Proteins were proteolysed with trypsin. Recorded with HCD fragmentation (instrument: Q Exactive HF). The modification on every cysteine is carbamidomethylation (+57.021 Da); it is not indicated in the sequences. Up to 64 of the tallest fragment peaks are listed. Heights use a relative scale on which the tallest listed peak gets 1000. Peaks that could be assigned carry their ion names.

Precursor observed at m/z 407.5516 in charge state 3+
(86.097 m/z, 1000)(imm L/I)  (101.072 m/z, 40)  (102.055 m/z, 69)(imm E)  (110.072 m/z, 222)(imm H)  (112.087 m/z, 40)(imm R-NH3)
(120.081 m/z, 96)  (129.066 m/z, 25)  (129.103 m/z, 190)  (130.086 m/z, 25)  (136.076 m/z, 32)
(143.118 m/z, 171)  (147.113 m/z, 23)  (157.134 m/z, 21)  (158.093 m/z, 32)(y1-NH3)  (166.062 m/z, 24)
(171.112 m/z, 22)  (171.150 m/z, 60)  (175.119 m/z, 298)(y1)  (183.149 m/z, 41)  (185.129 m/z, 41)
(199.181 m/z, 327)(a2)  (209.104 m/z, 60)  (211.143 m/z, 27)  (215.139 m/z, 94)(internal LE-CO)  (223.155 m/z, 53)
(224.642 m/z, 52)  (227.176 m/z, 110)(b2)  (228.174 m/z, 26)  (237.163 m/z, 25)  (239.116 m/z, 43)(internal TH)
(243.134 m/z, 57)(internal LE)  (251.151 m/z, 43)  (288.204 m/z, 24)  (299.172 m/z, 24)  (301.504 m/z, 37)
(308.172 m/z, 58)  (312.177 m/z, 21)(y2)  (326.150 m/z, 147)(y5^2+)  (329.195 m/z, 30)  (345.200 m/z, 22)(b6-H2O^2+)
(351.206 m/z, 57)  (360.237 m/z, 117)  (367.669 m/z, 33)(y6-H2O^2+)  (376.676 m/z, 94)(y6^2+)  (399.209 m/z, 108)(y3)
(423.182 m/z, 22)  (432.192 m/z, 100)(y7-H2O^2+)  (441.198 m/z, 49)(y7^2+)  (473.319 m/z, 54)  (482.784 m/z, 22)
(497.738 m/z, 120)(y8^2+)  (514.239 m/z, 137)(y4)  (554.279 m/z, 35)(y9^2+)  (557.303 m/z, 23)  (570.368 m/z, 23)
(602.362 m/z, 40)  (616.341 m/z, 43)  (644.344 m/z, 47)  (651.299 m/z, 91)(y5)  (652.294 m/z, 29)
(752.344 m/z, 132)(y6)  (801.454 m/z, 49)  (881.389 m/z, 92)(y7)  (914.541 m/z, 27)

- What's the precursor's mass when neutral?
  (m/z − 1.00728) × 3 = 1219.633 Da.

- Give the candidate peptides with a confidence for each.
  ILLETHDSHR
P(correct): 0.99
Probably co-isolated: VAHIAQELGKR (3+), giving b2 171.112, b3 308.172, y3 360.237, y4 473.319, y5 602.362, y7 801.454, y8 914.541